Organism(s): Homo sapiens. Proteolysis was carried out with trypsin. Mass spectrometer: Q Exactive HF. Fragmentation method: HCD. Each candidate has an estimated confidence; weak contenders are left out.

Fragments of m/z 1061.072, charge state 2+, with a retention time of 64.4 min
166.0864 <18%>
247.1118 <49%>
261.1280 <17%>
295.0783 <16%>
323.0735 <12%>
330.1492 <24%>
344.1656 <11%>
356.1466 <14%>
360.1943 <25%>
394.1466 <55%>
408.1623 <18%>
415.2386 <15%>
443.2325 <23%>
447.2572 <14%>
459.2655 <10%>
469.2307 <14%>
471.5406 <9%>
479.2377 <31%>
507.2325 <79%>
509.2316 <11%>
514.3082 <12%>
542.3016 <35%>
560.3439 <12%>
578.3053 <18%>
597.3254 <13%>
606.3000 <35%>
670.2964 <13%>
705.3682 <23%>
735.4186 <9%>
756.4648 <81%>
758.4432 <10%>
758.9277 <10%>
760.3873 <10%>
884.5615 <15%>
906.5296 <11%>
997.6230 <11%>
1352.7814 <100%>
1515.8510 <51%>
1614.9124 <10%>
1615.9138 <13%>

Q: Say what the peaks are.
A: 447.26 [y4+], 560.34 [y5+ +L], 756.46 [y7+ +PV], 884.56 [y8+ +K], 1352.78 [y12+], 1515.85 [y13+ +Y], 1614.91 [y14+ +V], 247.11 [b2+ +VM(+15.99)], 394.15 [b3+ +M(+15.99)], 507.23 [b4+ +L], 606.30 [b5+ +V], 330.15 [b3-CH4SO+], 443.23 [b4-CH4SO+], 542.30 [b5-CH4SO+], 705.37 [b6-CH4SO+], 479.24 [a4+], 578.31 [a5+], 261.13 [internal-M(+15.99)L], 295.08 [internal-M(+15.99)M(+15.99)], 356.15 [internal-PEE], 360.19 [internal-M(+15.99)LV], 408.16 [internal-M(+15.99)M(+15.99)L], 469.23 [internal-PEEL], 597.33 [internal-PEELK], 1615.91 [y14+ M+1]

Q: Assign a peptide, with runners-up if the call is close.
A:
1. VM(+15.99)M(+15.99)LVYPEELKPVLTQAK [very strong]

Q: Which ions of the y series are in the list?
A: y4, y5, y7, y8, y12, y13 and y14.

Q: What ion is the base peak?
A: m/z 1352.7814 is assigned as y12+, that is, the last 12 residues (PEELKPVLTQAK), charge 1+.

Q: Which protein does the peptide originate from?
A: Telomere-associated protein RIF1 (RIF1, Q5UIP0), residues 942 to 959.